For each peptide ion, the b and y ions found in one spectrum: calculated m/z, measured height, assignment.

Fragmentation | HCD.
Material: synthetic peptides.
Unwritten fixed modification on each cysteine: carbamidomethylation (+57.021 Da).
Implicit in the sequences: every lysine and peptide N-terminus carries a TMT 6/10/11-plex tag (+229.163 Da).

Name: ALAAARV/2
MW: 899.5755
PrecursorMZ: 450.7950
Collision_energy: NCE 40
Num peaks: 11
118.0863 9 y1
274.1874 4 y2
301.2073 5 b1
392.2556 33 b6²⁺
414.2914 23 b2
416.2616 5 y4
485.3285 54 b3
487.2987 10 y5
556.3656 100 b4
600.3828 3 y6
627.4027 43 b5

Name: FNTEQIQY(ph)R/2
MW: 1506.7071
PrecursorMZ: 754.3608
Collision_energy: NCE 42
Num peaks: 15
175.1190 100 y1
377.2386 58 b1
418.1486 29 y2
491.2816 51 b2
546.2072 23 y3
592.3292 45 b3
659.2913 21 y4
721.3718 82 b4
787.3499 9 y5
849.4304 90 b5
916.3924 8 y6
962.5145 21 b6
1017.4401 12 y7
1090.5730 8 b7
1131.4830 9 y8

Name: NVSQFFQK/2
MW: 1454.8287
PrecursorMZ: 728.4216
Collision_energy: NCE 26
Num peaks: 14
344.2131 84 b1
376.2757 70 y1
443.2816 95 b2
504.3343 47 y2
530.3136 38 b3
651.4027 59 y3
658.3721 47 b4
798.4711 56 y4
805.4406 50 b5
926.5297 29 y5
952.5090 38 b6
1013.5618 100 y6
1080.5675 42 b7
1112.6301 47 y7